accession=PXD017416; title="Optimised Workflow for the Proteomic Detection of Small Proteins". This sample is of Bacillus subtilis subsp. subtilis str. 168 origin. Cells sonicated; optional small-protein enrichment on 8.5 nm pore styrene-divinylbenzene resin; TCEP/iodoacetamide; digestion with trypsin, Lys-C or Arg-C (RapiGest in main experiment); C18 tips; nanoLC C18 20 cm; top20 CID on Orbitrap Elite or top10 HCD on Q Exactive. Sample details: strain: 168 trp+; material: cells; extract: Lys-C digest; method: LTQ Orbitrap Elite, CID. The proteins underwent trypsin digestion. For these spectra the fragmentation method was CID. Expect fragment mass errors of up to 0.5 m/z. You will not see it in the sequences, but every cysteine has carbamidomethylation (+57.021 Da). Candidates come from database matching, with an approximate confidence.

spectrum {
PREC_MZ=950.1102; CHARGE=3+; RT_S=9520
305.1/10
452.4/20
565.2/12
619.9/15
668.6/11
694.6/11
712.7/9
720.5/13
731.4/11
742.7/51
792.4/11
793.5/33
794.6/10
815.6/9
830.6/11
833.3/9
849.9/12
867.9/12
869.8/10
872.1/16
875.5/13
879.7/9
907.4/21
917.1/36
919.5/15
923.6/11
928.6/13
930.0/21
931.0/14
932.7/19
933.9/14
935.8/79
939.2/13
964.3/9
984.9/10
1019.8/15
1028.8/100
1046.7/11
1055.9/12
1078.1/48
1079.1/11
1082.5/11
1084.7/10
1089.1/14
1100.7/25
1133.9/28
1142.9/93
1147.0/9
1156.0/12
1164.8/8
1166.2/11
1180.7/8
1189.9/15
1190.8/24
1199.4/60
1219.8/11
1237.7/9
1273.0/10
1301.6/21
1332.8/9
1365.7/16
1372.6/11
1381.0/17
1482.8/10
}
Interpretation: [+43.0058]-GFGFIEVEGGDDVFVHFTAIEGDGYK
ID confidence: 90%
Not ruled out: n/a
PTMs: carbamylation on the N-terminus
Molecular formula: C131H182N30O42
Calculated monoisotopic mass: 2847.3028 Da
Matched intensity: 56%
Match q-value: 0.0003
From protein: Cold shock protein CspD (cspD, P51777)
Position in protein: 14-39
Species: Bacillus subtilis
Neutral mass: 2847.309 Da
Residues whose order the peaks leave open: F2-G3, D12-V13, F14-V15, F17-I20, G22-K26
Marked peaks: 668.6 = y(6), 1100.7 = y(10), 1237.7 = y(11), 742.7 = y(13)++, 849.9 = y(15)++, 907.4 = y(16)++, 935.8 = y(17)++, 964.3 = y(18)++, 1028.8 = y(19)++, 1078.1 = y(20)++, 1142.9 = y(21)++, 1199.4 = y(22)++, 1273.0 = y(23)++, 917.1 = y(25)+++, 305.1 = b(3), 452.4 = b(4), 565.2 = b(5), 694.6 = b(6), 793.5 = b(7), 1365.7 = b(13), 1156.0 = b(21)++, 794.6 = b(7) iso1